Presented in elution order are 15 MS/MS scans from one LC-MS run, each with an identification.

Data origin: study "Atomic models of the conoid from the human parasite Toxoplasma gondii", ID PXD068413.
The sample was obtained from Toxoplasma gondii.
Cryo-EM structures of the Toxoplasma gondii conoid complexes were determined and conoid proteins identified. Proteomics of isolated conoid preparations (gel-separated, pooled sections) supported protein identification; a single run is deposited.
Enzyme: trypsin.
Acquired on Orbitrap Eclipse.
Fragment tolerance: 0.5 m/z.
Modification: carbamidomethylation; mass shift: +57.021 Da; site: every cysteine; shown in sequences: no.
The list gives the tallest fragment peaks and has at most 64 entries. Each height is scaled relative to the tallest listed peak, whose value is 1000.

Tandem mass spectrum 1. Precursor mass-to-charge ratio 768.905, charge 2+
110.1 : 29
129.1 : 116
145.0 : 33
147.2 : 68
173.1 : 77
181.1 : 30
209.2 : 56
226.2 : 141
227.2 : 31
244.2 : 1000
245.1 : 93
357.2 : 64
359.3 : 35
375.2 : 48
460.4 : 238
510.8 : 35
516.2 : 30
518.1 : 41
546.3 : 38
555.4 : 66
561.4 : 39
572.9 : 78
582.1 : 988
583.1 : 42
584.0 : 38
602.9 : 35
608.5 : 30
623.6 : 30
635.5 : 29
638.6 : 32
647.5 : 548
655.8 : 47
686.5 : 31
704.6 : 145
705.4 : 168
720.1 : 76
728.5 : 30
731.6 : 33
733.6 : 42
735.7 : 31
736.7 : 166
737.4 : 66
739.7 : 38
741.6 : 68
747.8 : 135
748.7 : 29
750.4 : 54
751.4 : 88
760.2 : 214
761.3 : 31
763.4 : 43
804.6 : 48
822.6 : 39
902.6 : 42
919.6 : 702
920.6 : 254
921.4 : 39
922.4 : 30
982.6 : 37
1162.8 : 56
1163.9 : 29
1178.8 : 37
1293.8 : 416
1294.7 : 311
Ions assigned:
y1 +K: 147.2
y2 +P: 244.2
y3 +D: 359.3
y5 +PV: 555.4
y10: 1162.8
y10^2: 582.1
b2 +TA: 173.1
b4 +SD: 375.2
b9: 982.6
b11 +PV: 1178.8
b12 +D: 1293.8
b12^2: 647.5
y1-H2O: 129.1
y2-H2O: 226.2
b4-H2O: 357.2
precursor-H2O^2: 760.2
y10 13C: 1163.9
b12 13C: 1294.7
Peptide call: TASDPPKREPVDPK
Match confidence: high
Modifications: none
Bonds covered: 6 of 13
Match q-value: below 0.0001
Source protein: Variable surface lipoprotein (TGME49_306350, S8EVK4)
Position in protein: 296-309

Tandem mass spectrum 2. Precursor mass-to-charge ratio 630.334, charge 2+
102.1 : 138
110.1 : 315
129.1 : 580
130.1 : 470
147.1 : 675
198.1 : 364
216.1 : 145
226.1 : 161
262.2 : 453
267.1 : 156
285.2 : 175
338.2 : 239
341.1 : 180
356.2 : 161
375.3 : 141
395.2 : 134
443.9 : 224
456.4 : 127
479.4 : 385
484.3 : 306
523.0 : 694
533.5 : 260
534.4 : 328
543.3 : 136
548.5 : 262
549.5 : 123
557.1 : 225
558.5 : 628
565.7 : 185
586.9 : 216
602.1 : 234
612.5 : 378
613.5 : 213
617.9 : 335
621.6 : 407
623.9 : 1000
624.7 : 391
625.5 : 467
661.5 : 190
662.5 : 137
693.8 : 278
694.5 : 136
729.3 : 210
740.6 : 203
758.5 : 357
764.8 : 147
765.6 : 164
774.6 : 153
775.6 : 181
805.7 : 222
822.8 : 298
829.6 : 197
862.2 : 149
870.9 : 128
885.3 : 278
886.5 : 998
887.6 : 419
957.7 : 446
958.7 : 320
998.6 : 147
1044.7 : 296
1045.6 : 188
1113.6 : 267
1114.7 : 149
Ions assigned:
y1 +K: 147.1
y2 +D: 262.2
y3 +L: 375.3
y7: 758.5
y8 +A: 829.6
y9 +G: 886.5
y9^2: 443.9
y10 +A: 957.7
y10^2: 479.4
y11 +S: 1044.7
y11^2: 523.0
y12^2 +A: 558.5
y13^2 +S: 602.1
b3 +GSA: 216.1
b12: 998.6
b13 +D: 1113.6
y1-H2O: 129.1
b3-H2O: 198.1
b4-H2O: 285.2
b5-H2O: 356.2
b7-H2O: 484.3
precursor-H2O^2: 621.6
y9 13C: 887.6
y10 13C: 958.7
y11 13C: 1045.6
b13 13C: 1114.7
Peptide call: GSASAGAKPSALDK
Match confidence: very high
Modifications: none
Bonds covered: 10 of 13
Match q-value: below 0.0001
Source protein: Calmodulin (CAM1, A0A125YXA6)
Position in protein: 5-18

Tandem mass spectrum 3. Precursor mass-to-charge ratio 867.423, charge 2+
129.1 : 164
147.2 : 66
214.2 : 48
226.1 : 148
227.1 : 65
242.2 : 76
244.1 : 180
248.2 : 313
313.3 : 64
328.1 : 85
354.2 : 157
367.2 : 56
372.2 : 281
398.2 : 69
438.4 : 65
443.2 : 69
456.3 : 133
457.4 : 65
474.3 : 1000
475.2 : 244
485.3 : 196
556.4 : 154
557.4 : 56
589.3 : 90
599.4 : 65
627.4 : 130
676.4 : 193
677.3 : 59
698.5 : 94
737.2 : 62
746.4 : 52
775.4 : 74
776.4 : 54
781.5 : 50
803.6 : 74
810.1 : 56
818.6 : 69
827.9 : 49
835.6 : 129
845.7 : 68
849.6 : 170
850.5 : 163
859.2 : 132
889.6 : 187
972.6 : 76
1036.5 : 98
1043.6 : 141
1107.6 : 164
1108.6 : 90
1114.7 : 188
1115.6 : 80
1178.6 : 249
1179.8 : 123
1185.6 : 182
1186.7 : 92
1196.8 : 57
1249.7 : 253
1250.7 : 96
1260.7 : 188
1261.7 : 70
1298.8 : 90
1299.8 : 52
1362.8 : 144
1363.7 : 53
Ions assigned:
y1 +K: 147.2
y2 +T: 248.2
y4 +PE: 474.3
y5 +D: 589.3
y6 +S: 676.4
y7 +V: 775.4
y8 +N: 889.6
y9 +M(ox): 1036.5
y10 +A: 1107.6
y11 +A: 1178.6
y12 +A: 1249.7
y13 +L: 1362.8
y15^2 +KQ: 810.1
b2 +DK: 244.1
b3 +Q: 372.2
b4 +L: 485.3
b5 +A: 556.4
b6 +A: 627.4
b7 +A: 698.5
b12: 1260.7
y1-H2O: 129.1
y4-H2O: 456.3
b2-H2O: 226.1
b3-H2O: 354.2
a6: 599.4
y4 13C: 475.2
b5 13C: 557.4
y6 13C: 677.3
y10 13C: 1108.6
y11 13C: 1179.8
y12 13C: 1250.7
b12 13C: 1261.7
y13 13C: 1363.7
Peptide call: DKQLAAAM(ox)NVSDPETK
Match confidence: very high
Modifications: oxidation on M8
Bonds covered: 14 of 15
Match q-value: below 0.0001
Source protein: Uncharacterized protein (TGME49_230340, S8GB40)
Position in protein: 496-511

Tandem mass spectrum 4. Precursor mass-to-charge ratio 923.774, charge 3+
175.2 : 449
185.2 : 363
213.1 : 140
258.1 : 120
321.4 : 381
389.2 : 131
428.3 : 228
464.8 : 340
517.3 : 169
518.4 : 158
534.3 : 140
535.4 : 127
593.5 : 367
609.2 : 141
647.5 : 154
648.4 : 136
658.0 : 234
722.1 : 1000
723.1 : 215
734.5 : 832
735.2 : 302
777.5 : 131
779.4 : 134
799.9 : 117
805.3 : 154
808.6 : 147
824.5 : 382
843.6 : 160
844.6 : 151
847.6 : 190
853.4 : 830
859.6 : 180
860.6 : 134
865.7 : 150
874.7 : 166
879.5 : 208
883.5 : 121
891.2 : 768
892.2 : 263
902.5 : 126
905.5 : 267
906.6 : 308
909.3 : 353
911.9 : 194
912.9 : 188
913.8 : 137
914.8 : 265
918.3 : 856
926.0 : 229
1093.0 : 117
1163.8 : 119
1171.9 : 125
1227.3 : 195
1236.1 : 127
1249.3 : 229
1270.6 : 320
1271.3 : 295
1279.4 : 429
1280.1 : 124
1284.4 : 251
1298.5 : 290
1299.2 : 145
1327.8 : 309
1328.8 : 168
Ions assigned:
y1 +R: 175.2
y4 +PGV: 428.3
y6^2 +GR: 321.4
y12^2: 593.5
y15^2 +AGE: 722.1
y16^2 +D: 779.4
y17^2 +Q: 843.6
y21^3: 734.5
y23^3 +PD: 805.3
y25^2 +SG: 1279.4
y25^3: 853.4
y26^3 +L: 891.2
b2 +VL: 213.1
b12: 1327.8
b23^2: 1171.9
b26^2 +PGV: 1298.5
a2: 185.2
y9^2 or b9^2: 464.8
y13^2 or y19^3: 658.0
y24^3 or y8-NH3: 824.5
b12 13C: 1328.8
Peptide call: VLSGPDTEERQDAGEAGESAEGRPGVR
Match confidence: high
Modifications: none
Bonds covered: 11 of 26
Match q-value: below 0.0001
Source protein: Uncharacterized protein (TGME49_246990, S8G9E8)
Position in protein: 245-271

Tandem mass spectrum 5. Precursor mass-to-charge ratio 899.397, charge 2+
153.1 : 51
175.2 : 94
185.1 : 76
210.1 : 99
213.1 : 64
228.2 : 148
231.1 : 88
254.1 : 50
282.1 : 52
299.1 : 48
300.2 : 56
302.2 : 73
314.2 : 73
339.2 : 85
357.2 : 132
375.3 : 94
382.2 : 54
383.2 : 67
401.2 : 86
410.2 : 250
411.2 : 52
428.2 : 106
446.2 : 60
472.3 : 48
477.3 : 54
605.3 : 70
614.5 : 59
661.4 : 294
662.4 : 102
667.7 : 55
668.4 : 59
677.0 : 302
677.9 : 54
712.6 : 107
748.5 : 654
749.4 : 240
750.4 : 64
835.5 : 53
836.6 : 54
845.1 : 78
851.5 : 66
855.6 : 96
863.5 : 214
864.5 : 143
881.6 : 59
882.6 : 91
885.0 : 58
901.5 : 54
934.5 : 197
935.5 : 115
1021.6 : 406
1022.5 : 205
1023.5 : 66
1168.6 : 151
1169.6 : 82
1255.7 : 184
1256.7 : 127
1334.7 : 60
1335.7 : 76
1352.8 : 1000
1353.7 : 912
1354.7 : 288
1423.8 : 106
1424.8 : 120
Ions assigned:
y1 +R: 175.2
y5: 477.3
y7 +PS: 661.4
y8 +S: 748.5
y9 +D: 863.5
y10 +A: 934.5
y11 +S: 1021.6
y12 +F: 1168.6
y13 +S: 1255.7
y14 +P: 1352.8
y14^2: 677.0
y15 +A: 1423.8
y15^2: 712.6
b4: 375.3
b5 +A: 446.2
b9: 864.5
y14-H2O: 1334.7
y14-NH3: 1335.7
b3-H2O: 228.2
b4-H2O: 357.2
b5-H2O: 428.2
y7 13C: 662.4
y11 13C: 1022.5
y12 13C: 1169.6
y13 13C: 1256.7
y14 13C: 1353.7
Peptide call: GSTEAPSFSADSPSGSGTR
Match confidence: very high
Modifications: none
Bonds covered: 11 of 18
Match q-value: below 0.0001
Source protein: Centrosomal protein of 44 kDa (TGME49_313790, S8G2T0)
Position in protein: 680-698

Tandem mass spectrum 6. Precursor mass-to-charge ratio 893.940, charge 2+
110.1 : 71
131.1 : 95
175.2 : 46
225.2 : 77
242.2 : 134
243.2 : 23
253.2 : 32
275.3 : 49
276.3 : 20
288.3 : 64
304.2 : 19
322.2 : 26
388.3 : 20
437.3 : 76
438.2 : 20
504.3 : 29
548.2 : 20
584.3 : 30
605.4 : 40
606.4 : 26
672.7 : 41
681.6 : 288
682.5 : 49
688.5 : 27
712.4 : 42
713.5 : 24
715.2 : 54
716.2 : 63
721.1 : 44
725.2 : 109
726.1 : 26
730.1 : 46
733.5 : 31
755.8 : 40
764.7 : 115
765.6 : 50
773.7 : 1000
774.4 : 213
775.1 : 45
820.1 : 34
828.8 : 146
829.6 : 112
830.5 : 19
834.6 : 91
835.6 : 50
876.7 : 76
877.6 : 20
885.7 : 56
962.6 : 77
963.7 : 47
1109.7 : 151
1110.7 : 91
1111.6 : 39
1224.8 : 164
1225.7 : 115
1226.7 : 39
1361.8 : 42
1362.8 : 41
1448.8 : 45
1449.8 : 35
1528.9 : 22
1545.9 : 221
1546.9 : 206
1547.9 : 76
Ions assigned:
y1 +R: 175.2
y2 +L: 288.3
y4 +SE: 504.3
y5 +T: 605.4
y6 +Q: 733.5
y7 +T: 834.6
y8 +Q: 962.6
y9 +F: 1109.7
y10 +D: 1224.8
y11 +H: 1361.8
y11^2: 681.6
y12 +S: 1448.8
y12^2: 725.2
y13 +P: 1545.9
y13^2: 773.7
b2 +IQ: 242.2
y13-NH3: 1528.9
y13-H2O^2: 764.7
b2-NH3: 225.2
b3-NH3: 322.2
imm. H: 110.1
y7 13C: 835.6
y8 13C: 963.7
y9 13C: 1110.7
y10 13C: 1225.7
y11 13C: 1362.8
y12 13C: 1449.8
y13 13C: 1546.9
Peptide call: IQPSHDFQTQTSELR
Match confidence: very high
Modifications: none
Bonds covered: 12 of 14
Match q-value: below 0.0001
Source protein: Transmembrane protein (TGME49_289360, S8EWW9)
Position in protein: 214-228

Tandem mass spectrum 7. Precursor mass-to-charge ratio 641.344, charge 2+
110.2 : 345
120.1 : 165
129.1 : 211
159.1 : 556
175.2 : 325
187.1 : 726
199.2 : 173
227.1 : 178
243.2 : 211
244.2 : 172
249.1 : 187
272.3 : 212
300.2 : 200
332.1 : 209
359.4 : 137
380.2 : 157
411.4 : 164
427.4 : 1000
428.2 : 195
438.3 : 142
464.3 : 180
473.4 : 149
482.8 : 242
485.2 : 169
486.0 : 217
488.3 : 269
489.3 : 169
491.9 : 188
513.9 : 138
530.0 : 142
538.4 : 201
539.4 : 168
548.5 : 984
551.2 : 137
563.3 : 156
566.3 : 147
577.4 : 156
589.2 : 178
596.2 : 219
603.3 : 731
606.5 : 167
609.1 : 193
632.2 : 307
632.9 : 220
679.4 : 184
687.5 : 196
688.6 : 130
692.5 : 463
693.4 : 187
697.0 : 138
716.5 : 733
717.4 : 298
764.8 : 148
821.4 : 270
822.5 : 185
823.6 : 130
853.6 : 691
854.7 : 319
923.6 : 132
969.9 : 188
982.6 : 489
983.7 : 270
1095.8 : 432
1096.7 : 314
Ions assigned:
y1 +R: 175.2
y4 +EIA: 488.3
y5 +D: 603.3
y6 +I: 716.5
y7 +H: 853.6
y7^2: 427.4
y8 +E: 982.6
y8^2: 491.9
y9 +L: 1095.8
y9^2: 548.5
b2 +SV: 187.1
b3 +L: 300.2
b5 +EH: 566.3
b6 +I: 679.4
b8 +DE: 923.6
b4-H2O: 411.4
a2: 159.1
a3: 272.3
a5: 538.4
precursor-H2O^2: 632.2
imm. H: 110.2
y6 13C: 717.4
y7 13C: 854.7
y8 13C: 983.7
y9 13C: 1096.7
Peptide call: SVLEHIDEIAR
Match confidence: very high
Modifications: none
Bonds covered: 8 of 10
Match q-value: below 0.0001
Source protein: Serine-rich adhesin platelets domain-containing (TGME49_310970, S8EYB9)
Position in protein: 281-291

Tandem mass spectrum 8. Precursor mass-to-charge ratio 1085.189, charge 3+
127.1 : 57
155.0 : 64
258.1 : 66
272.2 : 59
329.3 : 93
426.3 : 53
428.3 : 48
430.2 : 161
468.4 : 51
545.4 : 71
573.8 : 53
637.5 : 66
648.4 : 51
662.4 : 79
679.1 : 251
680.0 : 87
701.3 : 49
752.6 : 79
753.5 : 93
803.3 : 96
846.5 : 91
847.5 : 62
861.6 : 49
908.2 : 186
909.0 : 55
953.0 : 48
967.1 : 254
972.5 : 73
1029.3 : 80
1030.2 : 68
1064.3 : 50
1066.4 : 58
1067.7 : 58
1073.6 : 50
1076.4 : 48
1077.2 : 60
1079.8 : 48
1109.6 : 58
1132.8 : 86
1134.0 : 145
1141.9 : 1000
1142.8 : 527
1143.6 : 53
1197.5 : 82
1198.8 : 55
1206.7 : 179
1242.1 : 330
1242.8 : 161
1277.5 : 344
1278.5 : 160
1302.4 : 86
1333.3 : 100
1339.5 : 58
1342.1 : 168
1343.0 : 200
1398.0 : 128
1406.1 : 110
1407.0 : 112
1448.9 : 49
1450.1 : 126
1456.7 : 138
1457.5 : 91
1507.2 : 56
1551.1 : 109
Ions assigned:
y2 +PR: 272.2
y3 +R: 428.3
y6 +ECE: 846.5
y8^2 +KD: 545.4
y9^2 +G: 573.8
y11^2 +PL: 679.1
y12^2 +F: 752.6
y13^2 +T: 803.3
y15^2 +PL: 908.2
y16^3 +Q: 648.4
y18^2 +GG: 1029.3
y20^2 +PQ: 1141.9
y23^2 +AAE: 1277.5
y24^2 +E: 1342.1
y25^2 +Q: 1406.1
y26^2 +T: 1456.7
y29^3 +PST: 1066.4
b2 +GP: 155.0
b7: 701.3
b10 +AAE: 972.5
b12 +PQ: 1197.5
y20-H2O^2: 1132.8
b5-H2O: 426.3
a2: 127.1
y6 13C: 847.5
Peptide call: GPSTTQEAAEPQGGQPLTFPLGKDECERPR
Match confidence: very high
Modifications: only the fixed ones
Bonds covered: 18 of 29
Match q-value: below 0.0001
Source protein: Uncharacterized protein (TGRH88_052640, A0A7J6JYM8)
Position in protein: 703-732

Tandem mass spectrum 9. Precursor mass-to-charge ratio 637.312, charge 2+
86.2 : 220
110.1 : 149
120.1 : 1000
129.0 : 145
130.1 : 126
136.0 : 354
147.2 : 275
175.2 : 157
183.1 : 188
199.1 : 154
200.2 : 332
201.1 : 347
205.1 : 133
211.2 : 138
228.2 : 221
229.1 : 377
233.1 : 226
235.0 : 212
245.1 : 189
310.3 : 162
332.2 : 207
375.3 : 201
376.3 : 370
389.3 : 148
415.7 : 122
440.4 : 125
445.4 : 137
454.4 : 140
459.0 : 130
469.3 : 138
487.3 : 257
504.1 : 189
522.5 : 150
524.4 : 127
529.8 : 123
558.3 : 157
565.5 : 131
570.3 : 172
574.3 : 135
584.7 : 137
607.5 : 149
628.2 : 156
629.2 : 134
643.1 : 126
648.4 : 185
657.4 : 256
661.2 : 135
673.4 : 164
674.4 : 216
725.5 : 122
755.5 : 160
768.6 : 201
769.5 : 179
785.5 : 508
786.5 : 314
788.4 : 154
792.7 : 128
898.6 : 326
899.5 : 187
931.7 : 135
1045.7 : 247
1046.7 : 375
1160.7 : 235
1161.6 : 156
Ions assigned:
y1 +K: 147.2
y2 +Y: 310.3
y4 +ME: 570.3
y5 +S: 657.4
y6 +Q: 785.5
y7 +I: 898.6
y8 +F: 1045.7
y9 +D: 1160.7
b2 +LD: 229.1
b3 +F: 376.3
b2-H2O: 211.2
a2: 201.1
imm. F: 120.1
imm. Y: 136.0
y6 13C: 786.5
y7 13C: 899.5
y9 13C: 1161.6
Peptide call: LDFIQSMEYK
Match confidence: very high
Modifications: none
Bonds covered: 8 of 9
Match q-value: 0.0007
Source protein: Spindle assembly abnormal protein 6 N-terminal domain-containing protein (TGME49_301420, A0A125YIU0)
Position in protein: 158-167

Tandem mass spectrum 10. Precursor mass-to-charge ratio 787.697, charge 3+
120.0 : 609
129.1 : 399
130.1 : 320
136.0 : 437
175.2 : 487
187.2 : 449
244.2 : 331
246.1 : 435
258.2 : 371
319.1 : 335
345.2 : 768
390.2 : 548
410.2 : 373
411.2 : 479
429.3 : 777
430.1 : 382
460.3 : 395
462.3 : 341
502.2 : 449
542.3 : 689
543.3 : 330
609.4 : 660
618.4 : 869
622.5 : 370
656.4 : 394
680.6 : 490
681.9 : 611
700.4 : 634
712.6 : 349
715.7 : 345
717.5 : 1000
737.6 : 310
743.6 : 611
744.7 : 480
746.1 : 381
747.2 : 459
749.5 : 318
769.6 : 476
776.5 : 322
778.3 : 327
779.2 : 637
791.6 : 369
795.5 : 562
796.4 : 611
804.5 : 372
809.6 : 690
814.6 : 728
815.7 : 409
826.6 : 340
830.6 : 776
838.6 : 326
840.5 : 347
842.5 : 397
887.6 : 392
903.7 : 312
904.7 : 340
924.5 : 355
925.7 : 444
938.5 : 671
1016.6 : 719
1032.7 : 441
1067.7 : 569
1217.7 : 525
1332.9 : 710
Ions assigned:
y3 +PTK: 345.2
y4 +D: 460.3
y7 +GII: 743.6
y8 +A: 814.6
y10 +M(ox)A: 1032.7
y14^2: 779.2
b4: 390.2
b10: 1067.7
b16^2: 838.6
y8 13C: 815.7
Peptide call: GFNAQTGEYVDM(ox)M(ox)AAGIIDPTK
Match confidence: high
Modifications: oxidation on M12 and oxidation on M13
Bonds covered: 9 of 21
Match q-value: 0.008
Source protein: Heat shock protein HSP60 (HSP60, A0A125YNH2)
Position in protein: 502-523

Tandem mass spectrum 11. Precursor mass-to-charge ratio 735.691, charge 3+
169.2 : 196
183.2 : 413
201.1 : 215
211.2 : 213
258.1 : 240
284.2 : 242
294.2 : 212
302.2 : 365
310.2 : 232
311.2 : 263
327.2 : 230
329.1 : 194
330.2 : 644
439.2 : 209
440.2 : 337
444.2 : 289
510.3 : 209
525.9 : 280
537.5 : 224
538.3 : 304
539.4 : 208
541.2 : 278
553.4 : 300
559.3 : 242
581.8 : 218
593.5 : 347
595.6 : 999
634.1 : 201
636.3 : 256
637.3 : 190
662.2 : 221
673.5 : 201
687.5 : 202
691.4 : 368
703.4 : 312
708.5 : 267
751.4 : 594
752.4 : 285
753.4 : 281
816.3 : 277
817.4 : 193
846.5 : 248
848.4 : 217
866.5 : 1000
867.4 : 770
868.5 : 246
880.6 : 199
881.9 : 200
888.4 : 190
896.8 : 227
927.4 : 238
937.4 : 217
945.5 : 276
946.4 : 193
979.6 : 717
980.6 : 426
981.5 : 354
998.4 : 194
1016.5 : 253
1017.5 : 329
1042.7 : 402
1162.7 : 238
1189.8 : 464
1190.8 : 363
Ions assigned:
y2 +FK: 294.2
y5 +GEL: 593.5
y7 +GT: 751.4
y8 +D: 866.5
y9 +I: 979.6
y11 +PI: 1189.8
y11^2: 595.6
b5: 559.3
b7 +QE: 816.3
b8 +E: 945.5
b9 +A: 1016.5
b5-H2O: 541.2
b8-H2O: 927.4
b9-H2O: 998.4
y7 13C: 752.4
b8 13C: 946.4
y9 13C: 980.6
y11 13C: 1190.8
Peptide call: ETEQAQEEAPIIDGTGELFK
Match confidence: very high
Modifications: none
Bonds covered: 9 of 19
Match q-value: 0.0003
Source protein: Eukaryotic initiation factor-2 beta, putative (TGME49_235540, A0A125YH36)
Position in protein: 49-68

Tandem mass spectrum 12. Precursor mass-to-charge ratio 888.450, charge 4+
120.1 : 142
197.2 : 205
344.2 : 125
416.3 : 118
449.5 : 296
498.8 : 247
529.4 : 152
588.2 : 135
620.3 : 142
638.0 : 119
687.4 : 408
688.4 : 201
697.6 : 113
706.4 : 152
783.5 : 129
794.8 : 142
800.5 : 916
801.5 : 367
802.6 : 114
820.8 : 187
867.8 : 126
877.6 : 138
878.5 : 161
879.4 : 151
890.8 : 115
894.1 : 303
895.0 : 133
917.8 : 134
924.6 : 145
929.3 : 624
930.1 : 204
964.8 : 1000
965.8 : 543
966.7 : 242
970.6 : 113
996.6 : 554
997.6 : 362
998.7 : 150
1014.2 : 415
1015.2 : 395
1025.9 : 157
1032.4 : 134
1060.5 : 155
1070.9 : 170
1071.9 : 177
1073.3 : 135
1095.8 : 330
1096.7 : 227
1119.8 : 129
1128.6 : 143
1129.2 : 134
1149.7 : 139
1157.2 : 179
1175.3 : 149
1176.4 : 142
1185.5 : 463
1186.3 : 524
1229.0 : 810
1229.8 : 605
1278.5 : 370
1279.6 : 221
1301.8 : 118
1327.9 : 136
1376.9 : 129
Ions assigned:
y3 +LQR: 416.3
y8: 1060.5
y10 +QL: 1301.8
y15^2: 929.3
y16^2 +A: 964.8
y17^2 +V: 1014.2
y18^2 +L: 1070.9
y19^2 +D: 1128.6
y21^2 +GG: 1185.5
y22^2 +S: 1229.0
y23^2 +V: 1278.5
y24^2 +V: 1327.9
b6: 687.4
b6^2: 344.2
b7 +L: 800.5
b8^2 +P: 449.5
b9 +V: 996.6
b9^2: 498.8
b10 +V: 1095.8
b12^2 +SG: 620.3
b2-NH3: 197.2
b14^2 or y5-NH3: 706.4
imm. F: 120.1
b6 13C: 688.4
b7 13C: 801.5
b9 13C: 997.6
b10 13C: 1096.7
Peptide call: RGTEQDLPVVSGGDLVAAAEFHQLHSLCFLQR
Match confidence: very high
Modifications: only the fixed ones
Bonds covered: 15 of 31
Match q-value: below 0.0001
Source protein: Uncharacterized protein (TGME49_257300, S8GBP5)
Position in protein: 171-202

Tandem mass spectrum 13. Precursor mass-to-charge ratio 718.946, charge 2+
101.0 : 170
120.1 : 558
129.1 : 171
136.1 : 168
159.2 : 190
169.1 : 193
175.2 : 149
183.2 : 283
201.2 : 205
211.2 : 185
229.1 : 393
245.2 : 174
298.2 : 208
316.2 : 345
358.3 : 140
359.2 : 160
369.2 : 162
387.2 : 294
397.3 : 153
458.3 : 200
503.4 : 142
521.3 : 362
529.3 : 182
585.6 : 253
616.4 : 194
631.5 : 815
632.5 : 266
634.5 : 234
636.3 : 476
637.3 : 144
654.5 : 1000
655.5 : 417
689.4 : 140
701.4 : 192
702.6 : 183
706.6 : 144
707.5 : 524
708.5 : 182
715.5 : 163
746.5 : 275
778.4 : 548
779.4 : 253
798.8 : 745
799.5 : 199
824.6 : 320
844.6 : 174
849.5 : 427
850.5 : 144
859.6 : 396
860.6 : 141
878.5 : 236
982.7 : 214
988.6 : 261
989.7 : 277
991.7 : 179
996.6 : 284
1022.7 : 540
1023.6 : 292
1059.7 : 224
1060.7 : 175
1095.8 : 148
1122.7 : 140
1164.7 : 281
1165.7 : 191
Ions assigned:
y1 +R: 175.2
y3 +AL: 359.2
y5 +GL: 529.3
y8 +PVV: 824.6
y10 +SA: 982.7
y11 +L: 1095.8
b2 +VE: 229.1
y9-NH3: 878.5
b2-H2O: 211.2
a2: 201.2
Peptide call: VELLSAPVVGLALR
Match confidence: high
Modifications: none
Bonds covered: 7 of 13
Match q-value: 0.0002
Source protein: Acyltransferase domain-containing protein (TGME49_297640, S8FEE8)
Position in protein: 621-634

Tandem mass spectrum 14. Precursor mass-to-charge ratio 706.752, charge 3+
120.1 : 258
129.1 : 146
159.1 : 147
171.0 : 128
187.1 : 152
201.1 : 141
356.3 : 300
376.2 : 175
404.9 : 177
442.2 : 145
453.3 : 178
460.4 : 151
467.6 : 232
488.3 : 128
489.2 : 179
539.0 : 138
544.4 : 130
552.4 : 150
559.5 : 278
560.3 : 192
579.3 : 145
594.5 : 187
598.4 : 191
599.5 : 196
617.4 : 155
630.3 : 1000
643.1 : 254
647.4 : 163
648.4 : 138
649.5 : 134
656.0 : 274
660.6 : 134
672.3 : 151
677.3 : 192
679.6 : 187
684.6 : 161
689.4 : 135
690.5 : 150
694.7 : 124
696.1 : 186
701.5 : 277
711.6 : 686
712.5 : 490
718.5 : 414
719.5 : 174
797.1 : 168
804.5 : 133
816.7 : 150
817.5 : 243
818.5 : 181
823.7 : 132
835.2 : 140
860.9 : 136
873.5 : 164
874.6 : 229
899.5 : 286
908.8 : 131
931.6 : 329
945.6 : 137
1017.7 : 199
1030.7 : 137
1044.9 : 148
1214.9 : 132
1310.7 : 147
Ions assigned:
y4: 376.2
y5 +L: 489.2
y6 +A: 560.3
y7 +S: 647.4
y8 +A: 718.5
y9 +V: 817.5
y11 +SL: 1017.7
y14 +PPV: 1310.7
y14^2: 656.0
b6: 598.4
b7 +L: 711.6
b7^2: 356.3
b8^2 +P: 404.9
b9^2 +P: 453.3
a1: 129.1
y8 13C: 719.5
Peptide call: RLSAAVLPPPVSLVASALGSGR
Match confidence: very high
Modifications: none
Bonds covered: 11 of 21
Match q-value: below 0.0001
Source protein: WD domain, G-beta repeat-containing protein (TGME49_315140, A0A125YYT5)
Position in protein: 427-448

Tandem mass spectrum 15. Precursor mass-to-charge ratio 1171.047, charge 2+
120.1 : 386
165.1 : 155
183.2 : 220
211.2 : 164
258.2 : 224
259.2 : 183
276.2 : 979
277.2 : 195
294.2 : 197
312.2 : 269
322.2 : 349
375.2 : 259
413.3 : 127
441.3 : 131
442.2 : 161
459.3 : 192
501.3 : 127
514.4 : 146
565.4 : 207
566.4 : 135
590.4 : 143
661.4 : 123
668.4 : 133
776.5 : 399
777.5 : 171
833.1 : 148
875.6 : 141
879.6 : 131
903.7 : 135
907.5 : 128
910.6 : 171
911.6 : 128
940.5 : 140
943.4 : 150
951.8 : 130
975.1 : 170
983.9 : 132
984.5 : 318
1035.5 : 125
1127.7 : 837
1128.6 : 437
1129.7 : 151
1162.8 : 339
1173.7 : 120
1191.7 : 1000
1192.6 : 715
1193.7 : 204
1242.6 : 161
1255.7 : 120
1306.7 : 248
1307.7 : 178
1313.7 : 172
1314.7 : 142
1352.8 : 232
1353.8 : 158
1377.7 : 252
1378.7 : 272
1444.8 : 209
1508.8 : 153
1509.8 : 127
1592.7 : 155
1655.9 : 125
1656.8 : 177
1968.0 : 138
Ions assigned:
y2 +M(ox)R: 322.2
y5 +AGD: 565.4
y11: 1191.7
y12 +D: 1306.7
y13 +A: 1377.7
y14 +M: 1508.8
y15 +F: 1655.9
b2 +FQ: 276.2
b3 +V: 375.2
b9: 1035.5
y11-H2O: 1173.7
y18-H2O^2: 975.1
b2-H2O: 258.2
b6-H2O: 668.4
y11 13C: 1192.6
y12 13C: 1307.7
y13 13C: 1378.7
y14 13C: 1509.8
Peptide call: FQVPLTFMADPSEALEAGDM(ox)R
Match confidence: high
Modifications: oxidation on M20
Bonds covered: 9 of 20
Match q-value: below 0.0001
Source protein: Endonuclease/exonuclease/phosphatase family protein (TGME49_293190, A0A125YFF2)
Position in protein: 638-658